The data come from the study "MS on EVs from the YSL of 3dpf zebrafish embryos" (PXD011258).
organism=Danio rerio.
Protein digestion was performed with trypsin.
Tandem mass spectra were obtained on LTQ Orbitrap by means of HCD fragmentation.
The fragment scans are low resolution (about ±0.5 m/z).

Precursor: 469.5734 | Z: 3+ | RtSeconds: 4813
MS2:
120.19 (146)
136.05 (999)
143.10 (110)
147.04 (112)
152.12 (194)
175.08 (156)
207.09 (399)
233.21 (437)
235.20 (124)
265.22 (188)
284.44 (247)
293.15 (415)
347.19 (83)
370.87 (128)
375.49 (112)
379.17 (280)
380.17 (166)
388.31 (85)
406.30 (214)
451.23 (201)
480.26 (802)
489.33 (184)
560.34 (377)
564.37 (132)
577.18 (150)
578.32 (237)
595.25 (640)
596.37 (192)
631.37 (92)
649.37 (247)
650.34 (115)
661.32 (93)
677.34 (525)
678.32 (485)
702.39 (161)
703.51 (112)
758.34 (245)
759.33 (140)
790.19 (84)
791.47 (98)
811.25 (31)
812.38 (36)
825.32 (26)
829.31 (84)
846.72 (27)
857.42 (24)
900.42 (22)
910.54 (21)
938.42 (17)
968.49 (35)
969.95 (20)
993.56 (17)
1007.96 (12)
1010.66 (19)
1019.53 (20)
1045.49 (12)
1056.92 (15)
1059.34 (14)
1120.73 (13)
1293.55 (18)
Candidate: [Acetyl]-HILTAAYDTGFR (favoured, 70%) / something unlisted (outside chance, 30%)
Observed mass: 1405.698 Da
Peak labels:
immonium F 120.19
immonium Y 136.05
b(2)^2 147.04
a(1) 152.12
y(1) 175.08
a(2) 265.22
b(2) 293.15
y(6)-18^2 370.87
y(3) 379.17
b(3)-18 388.31
b(3) or y(7)-18^2 406.30
y(4) 480.26
b(4)-18 489.33
b(5)-18 560.34
y(5)-18 577.18
b(5) 578.32
y(5) 595.25
y(5)+i 596.37
b(6)-18 631.37
b(6) 649.37
b(6)+i 650.34
y(6) 758.34
y(6)+i 759.33
b(7) 812.38
y(7) 829.31
y(8) 900.42